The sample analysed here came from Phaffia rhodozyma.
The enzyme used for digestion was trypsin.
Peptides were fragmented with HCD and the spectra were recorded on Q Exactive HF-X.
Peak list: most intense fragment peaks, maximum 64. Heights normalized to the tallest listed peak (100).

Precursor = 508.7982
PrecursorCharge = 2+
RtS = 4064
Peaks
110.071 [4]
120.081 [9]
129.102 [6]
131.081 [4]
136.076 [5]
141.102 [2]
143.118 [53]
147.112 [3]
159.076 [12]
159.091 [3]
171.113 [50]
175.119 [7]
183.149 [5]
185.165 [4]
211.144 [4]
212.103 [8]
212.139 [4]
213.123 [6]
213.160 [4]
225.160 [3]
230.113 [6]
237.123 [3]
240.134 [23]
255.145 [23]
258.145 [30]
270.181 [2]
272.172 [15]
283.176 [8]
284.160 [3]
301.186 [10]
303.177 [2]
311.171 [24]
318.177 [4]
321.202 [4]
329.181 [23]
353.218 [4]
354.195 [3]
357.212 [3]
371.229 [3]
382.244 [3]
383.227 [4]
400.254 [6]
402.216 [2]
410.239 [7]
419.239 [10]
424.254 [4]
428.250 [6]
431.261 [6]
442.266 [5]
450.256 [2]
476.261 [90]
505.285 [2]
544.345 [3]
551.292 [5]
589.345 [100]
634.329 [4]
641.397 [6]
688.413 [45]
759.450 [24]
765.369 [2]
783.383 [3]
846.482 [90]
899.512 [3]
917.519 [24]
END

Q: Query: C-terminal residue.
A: Arginine, symbol R.

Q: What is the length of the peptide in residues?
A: A total of 10 residues.

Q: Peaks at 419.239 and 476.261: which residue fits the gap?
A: The gap equals 57.022 and corresponds to glycine (G), which has a residue mass of 57.021.

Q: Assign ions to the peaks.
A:
y5	589.345
y8	846.482
y4	476.261
a2	143.118
b2	171.113
y6	688.413
b3	258.145
b4-H2O	311.171
y9	917.519
y7	759.450
b4	329.181
y2-NH3	255.145
b3-H2O	240.134
y2	272.172
int(AS)	159.076
a4	301.186
y3	419.239
F immonium	120.081
int(ASA-H2O)	212.103
b5-H2O	410.239
y1	175.119
b5	428.250
a5	400.254
int(ASA)	230.113
int(AS-CO)	131.081
int(VL-CO)	185.165
int(VL)	213.160
y9-H2O	899.512
int(SAVL)	371.229
y9-H2O 2+	450.256
y3-NH3	402.216
int(VLG)	270.181

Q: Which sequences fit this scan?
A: VASAVLGFPR (0.99)

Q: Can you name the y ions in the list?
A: y1, y2, y3, y4, y5, y6, y7, y8 and y9.

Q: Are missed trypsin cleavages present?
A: Missed sites: 0.

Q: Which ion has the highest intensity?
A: m/z 589.345 = y5; the last 5 residues (LGFPR), charge 1+.